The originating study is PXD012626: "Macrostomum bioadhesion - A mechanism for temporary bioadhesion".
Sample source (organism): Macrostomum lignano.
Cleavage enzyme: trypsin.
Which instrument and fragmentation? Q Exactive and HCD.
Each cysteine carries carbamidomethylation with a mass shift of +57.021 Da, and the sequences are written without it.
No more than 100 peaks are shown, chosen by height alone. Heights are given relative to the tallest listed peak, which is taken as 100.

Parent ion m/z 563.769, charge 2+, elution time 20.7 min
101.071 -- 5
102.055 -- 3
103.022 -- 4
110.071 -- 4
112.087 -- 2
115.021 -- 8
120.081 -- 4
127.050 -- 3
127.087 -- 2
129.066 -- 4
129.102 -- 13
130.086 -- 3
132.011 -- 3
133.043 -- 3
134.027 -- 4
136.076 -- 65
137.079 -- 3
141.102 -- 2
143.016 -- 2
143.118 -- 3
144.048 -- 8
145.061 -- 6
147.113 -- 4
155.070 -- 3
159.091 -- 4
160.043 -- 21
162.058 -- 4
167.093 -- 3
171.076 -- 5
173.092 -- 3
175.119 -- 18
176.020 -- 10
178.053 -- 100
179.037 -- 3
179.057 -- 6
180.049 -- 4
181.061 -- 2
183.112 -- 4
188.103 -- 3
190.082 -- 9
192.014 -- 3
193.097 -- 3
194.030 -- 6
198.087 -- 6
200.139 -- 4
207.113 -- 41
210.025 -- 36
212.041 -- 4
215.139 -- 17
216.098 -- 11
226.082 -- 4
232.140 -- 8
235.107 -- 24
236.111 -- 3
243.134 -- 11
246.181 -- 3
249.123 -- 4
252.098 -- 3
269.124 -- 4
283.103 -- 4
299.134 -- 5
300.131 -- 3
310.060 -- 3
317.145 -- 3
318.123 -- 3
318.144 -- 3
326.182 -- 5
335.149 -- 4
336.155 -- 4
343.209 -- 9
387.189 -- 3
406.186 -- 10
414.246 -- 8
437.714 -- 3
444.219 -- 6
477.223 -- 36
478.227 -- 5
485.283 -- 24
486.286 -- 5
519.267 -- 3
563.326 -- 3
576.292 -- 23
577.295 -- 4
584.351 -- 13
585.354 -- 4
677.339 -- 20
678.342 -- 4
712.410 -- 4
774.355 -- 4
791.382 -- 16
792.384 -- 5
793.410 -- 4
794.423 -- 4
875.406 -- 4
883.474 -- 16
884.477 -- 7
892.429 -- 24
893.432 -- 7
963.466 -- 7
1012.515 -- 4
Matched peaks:
mz,ion
175.119,y(1)
335.149,y(2)
406.186,y(3)
477.223,y(4)
576.292,y(5)
677.339,y(6)
791.382,y(7)
892.429,y(8)
963.466,y(9)
235.107,b(2)
336.155,b(3)
318.123,y(2)-NH3
774.355,y(7)-NH3
387.189,y(7)-H2O(2+)
875.406,y(8)-NH3
437.714,y(8)-H2O(2+)
318.144,b(3)-H2O
207.113,a(2)
299.134,int. TNT-H2O
317.145,int. TNT
112.087,imm. R-NH3
133.043,imm. C(cam)
136.076,imm. Y
137.079,imm. Y M+1
236.111,b(2) M+1
478.227,y(4) M+1
577.295,y(5) M+1
678.342,y(6) M+1
792.384,y(7) M+1
893.432,y(8) M+1
Assignment: YATNTVAACR
Assignment confidence: 0.99
Not ruled out: none in contention
Elemental formula: C46H75N15O16S
Calculated mass: 1125.5237 Da
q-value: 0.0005
From protein: Peptidase S1 domain-containing protein (A0A1I8J6X0)
Location: 157-166
Protein's organism: Macrostomum lignano